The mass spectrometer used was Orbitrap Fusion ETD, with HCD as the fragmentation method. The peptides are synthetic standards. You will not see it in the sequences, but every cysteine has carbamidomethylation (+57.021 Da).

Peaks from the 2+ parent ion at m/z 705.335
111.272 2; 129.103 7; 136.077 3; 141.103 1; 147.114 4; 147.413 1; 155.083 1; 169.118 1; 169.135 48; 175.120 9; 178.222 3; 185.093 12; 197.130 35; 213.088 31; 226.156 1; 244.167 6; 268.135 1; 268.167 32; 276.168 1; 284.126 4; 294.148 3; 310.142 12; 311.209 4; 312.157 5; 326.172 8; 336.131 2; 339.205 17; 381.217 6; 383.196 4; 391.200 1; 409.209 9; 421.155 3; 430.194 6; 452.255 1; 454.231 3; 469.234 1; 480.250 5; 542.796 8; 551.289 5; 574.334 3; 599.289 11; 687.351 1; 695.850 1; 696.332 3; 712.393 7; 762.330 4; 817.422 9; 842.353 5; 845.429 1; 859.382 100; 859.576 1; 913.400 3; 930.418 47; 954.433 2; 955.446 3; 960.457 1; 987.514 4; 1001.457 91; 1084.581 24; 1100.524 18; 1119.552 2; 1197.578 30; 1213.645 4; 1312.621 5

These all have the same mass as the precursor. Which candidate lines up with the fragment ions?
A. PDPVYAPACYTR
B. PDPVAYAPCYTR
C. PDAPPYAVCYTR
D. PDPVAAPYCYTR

Choose D, PDPVAAPYCYTR. Number of matched b and y ions: 10 for A, 13 for B, 7 for C and 15 for D.

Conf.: 0.99
Matched peaks: y6 (859.382) | y8 (1001.457) | internal PV-28 (169.135) | y7 (930.418) | internal PV (197.130) | internal PVA (268.167) | b2 (213.088) | y10 (1197.578) | y9 (1100.524) | internal PVAA (339.205) | b3 (310.142) | a2 (185.093) | y10^2+ (599.289) | y1 (175.120) | b4 (409.209) | a4 (381.217) | y6^2+ (430.194) | b5 (480.250) | internal DPV (312.157) | y6-17 (842.353) | b6 (551.289) | y5 (762.330) | internal DPVA (383.196) | imm(Y) (136.077) | precursor-18^2+ (696.332) | y7-17 (913.400) | internal PYC (421.155) | a5 (452.255) | b4-18 (391.200) | y2 (276.168)